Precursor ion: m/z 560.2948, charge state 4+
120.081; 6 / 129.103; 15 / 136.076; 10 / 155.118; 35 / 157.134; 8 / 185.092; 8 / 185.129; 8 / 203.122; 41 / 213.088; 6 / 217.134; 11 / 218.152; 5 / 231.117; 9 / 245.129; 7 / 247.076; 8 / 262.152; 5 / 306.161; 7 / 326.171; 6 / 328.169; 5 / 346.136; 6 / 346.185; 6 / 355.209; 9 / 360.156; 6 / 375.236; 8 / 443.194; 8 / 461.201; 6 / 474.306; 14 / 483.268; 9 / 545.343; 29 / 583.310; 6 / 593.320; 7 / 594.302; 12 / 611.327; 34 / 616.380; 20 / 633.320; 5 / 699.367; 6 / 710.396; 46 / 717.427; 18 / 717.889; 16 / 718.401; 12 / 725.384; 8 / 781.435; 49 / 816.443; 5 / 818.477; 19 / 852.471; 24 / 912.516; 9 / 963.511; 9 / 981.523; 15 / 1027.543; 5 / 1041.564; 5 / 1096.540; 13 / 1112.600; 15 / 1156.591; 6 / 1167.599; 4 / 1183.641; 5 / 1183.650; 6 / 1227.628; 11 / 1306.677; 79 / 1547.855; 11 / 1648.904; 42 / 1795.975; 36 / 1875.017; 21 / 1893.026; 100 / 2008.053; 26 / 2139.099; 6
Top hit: VMDPFTIKPLDEAAVQQHAK
Confidence in the match: 0.99
Mods: none | Chemical formula: C100H160N26O30S | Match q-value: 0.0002 | Protein: transketolase (LOC113499721, A0A7E5W6G7) | Location: 531-550 | Neutral mass: 2237.150 Da
Assignments: y2 218.152 | y3 355.209 | y4 483.268 | y5 611.327 | y6 710.396 | y7 781.435 | y8 852.471 | y10 1096.540 | y12 1306.677 | y13++ 717.889 | y14 1547.855 | y15 1648.904 | y16 1795.975 | y17 1893.026 | y18 2008.053 | y19 2139.099 | b2 231.117 | b4 443.194 | y1-H2O 129.103 | y5-NH3 594.302 | y9-H2O 963.511 | y15-NH3++ 816.443 | y17-H2O 1875.017 | a2 203.122 | int(DP-CO) 185.092 | int(DP) 213.088 | int(PF-CO) 217.134 | int(PF) 245.129 | int(MD) 247.076 | int(PLD) 326.171 | int(DPF) 360.156 | int(DPFT) 461.201 | imm(F) 120.081

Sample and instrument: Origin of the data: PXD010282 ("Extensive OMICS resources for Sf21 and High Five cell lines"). The study covers Spodoptera frugiperda and Trichoplusia ni. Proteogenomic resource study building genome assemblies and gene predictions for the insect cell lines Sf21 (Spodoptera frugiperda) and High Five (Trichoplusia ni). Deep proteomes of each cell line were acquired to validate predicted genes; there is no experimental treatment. Sample conditions: strain: High Five; material: cells; extract: tryptic peptides, high pH reversed-phase prefractionated; method: MaxQuant Andromeda peak list, HCD FTMS. The proteins underwent trypsin digestion. Multiply charged fragments may be listed at their singly charged m/z, since the data were charge-deconvoluted.